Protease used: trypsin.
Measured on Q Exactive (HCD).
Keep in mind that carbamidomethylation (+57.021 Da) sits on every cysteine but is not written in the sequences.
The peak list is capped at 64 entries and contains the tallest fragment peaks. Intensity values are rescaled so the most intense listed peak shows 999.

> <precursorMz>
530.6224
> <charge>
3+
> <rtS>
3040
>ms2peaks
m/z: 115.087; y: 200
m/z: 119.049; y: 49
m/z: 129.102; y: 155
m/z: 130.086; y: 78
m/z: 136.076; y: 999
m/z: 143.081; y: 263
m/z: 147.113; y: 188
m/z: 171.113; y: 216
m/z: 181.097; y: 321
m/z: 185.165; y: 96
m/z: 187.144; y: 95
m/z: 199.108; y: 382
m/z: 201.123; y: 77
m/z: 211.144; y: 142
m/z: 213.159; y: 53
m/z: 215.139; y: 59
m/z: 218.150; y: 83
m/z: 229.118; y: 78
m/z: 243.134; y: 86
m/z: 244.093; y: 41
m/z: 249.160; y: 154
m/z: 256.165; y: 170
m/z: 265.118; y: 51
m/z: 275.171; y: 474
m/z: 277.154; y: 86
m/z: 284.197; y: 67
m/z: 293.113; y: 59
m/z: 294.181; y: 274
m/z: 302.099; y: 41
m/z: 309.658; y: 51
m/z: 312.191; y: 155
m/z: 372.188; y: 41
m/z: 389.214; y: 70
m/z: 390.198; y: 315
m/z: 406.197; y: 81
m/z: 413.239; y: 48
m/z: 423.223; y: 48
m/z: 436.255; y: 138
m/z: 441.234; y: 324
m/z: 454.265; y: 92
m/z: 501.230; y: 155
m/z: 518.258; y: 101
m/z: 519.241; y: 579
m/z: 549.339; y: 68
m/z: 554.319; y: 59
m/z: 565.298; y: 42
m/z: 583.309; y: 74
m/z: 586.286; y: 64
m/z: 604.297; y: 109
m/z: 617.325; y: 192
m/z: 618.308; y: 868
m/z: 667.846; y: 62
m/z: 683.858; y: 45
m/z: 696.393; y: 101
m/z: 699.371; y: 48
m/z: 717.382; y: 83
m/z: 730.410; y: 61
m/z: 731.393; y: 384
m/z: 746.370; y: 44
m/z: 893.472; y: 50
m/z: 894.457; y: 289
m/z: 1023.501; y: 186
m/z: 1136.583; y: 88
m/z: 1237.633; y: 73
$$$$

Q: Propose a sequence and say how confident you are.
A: AALPTIEYLVEN[Deamidated]GAK 98%

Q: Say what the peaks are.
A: 115.087 = a2 | 129.102 = y1-18 | 130.086 = y1-17 | 136.076 = immonium Y | 143.081 = b2 | 147.113 = y1 | 171.113 = PT-28 internal | 181.097 = PT-18 internal | 185.165 = LV-28 internal | 187.144 = TI-28 internal | 199.108 = PT internal | 201.123 = y2-17 | 211.144 = LP internal | 213.159 = LV internal | 215.139 = TI internal | 218.150 = y2 | 229.118 = VE internal | 243.134 = IE internal | 244.093 = N[Deamidated]GA internal | 249.160 = YL-28 internal | 256.165 = b3 | 265.118 = EY-28 internal | 275.171 = y3 | 277.154 = YL internal | 293.113 = EY internal | 294.181 = LPT-18 internal | 302.099 = EN[Deamidated]G internal | 309.658 = y6^2 | 312.191 = LPT internal | 372.188 = y4-18 | 390.198 = y4 | 406.197 = IEY internal | 436.255 = b5-18 | 441.234 = PTIE internal | 454.265 = b5 | 501.230 = y5-18 | 519.241 = y5 | 549.339 = b6-18 | 604.297 = PTIEY internal | 618.308 = y6 | 667.846 = y12^2 | 696.393 = b7 | 717.382 = PTIEYL internal | 731.393 = y7 | 894.457 = y8 | 1023.501 = y9 | 1136.583 = y10 | 1237.633 = y11

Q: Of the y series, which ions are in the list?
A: y1, y2, y3, y4, y5, y6, y7, y8, y9, y10, y11 and y12.

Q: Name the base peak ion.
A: The identity of the m/z 136.076 peak is immonium Y: the immonium ion of tyrosine.

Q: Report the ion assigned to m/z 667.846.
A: The ion at m/z 667.846 is y12^2, corresponding to the last 12 residues (PTIEYLVENGAK), charge 2+.

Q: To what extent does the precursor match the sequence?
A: Compared with the calculated m/z (530.6189), the error amounts to +6.6 ppm.